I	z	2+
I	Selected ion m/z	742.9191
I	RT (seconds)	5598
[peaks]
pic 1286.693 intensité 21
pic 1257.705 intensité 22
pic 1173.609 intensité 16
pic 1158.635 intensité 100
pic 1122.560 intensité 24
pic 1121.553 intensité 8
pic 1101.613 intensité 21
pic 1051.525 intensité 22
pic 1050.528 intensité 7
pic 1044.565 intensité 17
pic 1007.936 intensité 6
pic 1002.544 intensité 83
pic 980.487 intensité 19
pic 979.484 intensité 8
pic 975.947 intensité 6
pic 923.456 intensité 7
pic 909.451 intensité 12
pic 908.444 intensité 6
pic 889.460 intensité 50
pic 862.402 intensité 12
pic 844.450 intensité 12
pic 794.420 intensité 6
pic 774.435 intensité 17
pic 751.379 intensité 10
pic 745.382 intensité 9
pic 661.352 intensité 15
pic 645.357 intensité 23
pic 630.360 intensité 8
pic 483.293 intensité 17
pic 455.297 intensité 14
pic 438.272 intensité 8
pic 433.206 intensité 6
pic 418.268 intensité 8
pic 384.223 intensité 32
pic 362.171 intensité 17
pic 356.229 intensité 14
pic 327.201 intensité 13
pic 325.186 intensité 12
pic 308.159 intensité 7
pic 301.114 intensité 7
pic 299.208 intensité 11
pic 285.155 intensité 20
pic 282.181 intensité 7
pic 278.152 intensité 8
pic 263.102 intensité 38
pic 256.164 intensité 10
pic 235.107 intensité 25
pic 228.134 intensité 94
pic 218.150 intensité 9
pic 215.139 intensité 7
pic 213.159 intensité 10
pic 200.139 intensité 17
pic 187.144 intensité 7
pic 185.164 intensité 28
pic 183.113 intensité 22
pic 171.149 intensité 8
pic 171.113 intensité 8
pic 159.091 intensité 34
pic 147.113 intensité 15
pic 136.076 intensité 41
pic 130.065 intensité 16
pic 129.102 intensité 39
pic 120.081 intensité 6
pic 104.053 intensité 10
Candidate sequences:
  GAVVGVIDINETVAK (prob. 99%)
Mods: none
Calculated monoisotopic mass: 1483.8246 Da
Mass error: -0.6 ppm
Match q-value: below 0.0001
Peak assignments: 129.102 y1-H2O; 147.113 y1; 171.113 AV internal; 185.164 VI-CO internal; 200.139 a3; 213.159 VI internal; 218.150 y2; 228.134 b3; 256.164 VVG internal; 299.208 y3-H2O; 327.201 b4; 356.229 a5; 384.223 b5; 418.268 y4; 455.297 a6; 483.293 b6; 661.352 y6; 774.435 y7; 889.460 y8; 1002.544 y9; 1101.613 y10; 1158.635 y11; 1257.705 y12
Probably co-isolated: DFVAAADYLNQQK/2 at m/z 741.86, with 263.102 b2; 362.171 b3; 433.206 b4; 630.360 y5; 908.444 y7; 979.484 y8; 1121.553 y10

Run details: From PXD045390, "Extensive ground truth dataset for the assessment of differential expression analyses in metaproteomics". Proteins were cut into peptides with trypsin. How were the spectra acquired? On Orbitrap Exploris 480, using HCD.